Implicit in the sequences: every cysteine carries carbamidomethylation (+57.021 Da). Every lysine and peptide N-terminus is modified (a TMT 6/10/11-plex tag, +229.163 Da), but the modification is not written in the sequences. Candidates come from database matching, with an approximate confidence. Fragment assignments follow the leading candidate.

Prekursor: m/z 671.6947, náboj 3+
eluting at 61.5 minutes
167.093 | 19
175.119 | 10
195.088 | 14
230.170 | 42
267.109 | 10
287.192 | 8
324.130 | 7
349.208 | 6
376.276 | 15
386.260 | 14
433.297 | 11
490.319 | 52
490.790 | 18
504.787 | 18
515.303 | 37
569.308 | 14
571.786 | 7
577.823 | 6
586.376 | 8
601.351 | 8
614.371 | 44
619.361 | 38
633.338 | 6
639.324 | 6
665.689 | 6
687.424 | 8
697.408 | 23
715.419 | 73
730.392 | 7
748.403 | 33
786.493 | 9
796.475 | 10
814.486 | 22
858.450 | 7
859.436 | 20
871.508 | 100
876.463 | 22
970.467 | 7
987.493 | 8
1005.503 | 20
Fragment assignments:
- 167.093: int GH-CO
- 195.088: int GH
- 230.170: cleaved tag
- 267.109: int HE
- 287.192: b1
- 324.130: int GHE
- 376.276: y1
- 386.260: b2
- 433.297: y2
- 490.319: y3
- 504.787: b8²⁺
- 515.303: b3
- 569.308: b9²⁺
- 571.786: y8²⁺
- 586.376: a4
- 601.351: y4-H2O
- 614.371: b4
- 619.361: y4
- 633.338: b10²⁺
- 665.689: parent-H2O³⁺
- 687.424: a5
- 697.408: b5-H2O
- 715.419: b5
- 730.392: y5-H2O
- 748.403: y5
- 786.493: a6
- 796.475: b6-H2O
- 814.486: b6
- 858.450: y6-H2O
- 859.436: y6-NH3
- 871.508: b7
- 876.463: y6
- 987.493: y7-H2O
- 1005.503: y7
Candidate: GVEVTVGHEQEEGGK - 99%
Mods: only the fixed ones; Elemental formula: C80[13C]8H143N21[15N]2O30; Precursor mass error: +2.1 ppm; Share of listed intensity explained: 93%; Cleavages seen: 14 of 14; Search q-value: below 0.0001; Order not shown by the fragments: none

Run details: The biological material was derived from Mus musculus. The sample: material: spinal cord, Triton X-100 insoluble fraction; extract: 0.5% Triton X-100 insoluble fraction. Enzymatic digestion was performed using trypsin. The mass spectrometer was Orbitrap Fusion Lumos.